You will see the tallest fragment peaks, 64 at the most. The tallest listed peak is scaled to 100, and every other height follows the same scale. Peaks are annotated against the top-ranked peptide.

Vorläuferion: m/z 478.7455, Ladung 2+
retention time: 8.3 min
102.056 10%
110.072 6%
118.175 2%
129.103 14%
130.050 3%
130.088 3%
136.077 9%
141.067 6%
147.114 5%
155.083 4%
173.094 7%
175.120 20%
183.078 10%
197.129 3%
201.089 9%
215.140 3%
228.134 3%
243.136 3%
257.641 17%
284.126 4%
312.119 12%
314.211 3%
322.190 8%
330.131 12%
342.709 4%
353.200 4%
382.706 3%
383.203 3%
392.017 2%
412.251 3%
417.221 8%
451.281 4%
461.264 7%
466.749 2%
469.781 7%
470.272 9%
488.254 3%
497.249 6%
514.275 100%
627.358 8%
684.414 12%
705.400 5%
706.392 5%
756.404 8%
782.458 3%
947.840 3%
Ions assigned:
175.120 y1 +R
417.221 y4 +AGN
514.275 y5 +P
257.641 y5++
627.358 y6 +L
756.404 y7 +E
201.089 b2 +EA
330.131 b3 +E
497.249 y5-NH3
183.078 b2-H2O
312.119 b3-H2O
102.056 a1
173.094 a2
215.140 EL-CO internal
243.136 EL internal
ID: EAELPAGNR
Reliability: secure, 99%
Formula: C39H65N13O15; Theoretical neutral mass: 955.4723 Da; Error: +4.3 ppm; Share of listed intensity explained: 61%; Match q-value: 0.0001; Source protein: 2-oxoacid:ferredoxin oxidoreductase, gamma subunit (DEACI_2107, A0A8S0X589); Position in protein: 177-185; Organism: Acididesulfobacillus acetoxydans; Precursor neutral mass: 955.476 Da

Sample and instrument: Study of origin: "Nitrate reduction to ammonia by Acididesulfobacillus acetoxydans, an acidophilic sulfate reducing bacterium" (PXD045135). organism=Acididesulfobacillus acetoxydans. Digested with trypsin. Instrument: Orbitrap Exploris 480 (fragmentation by HCD).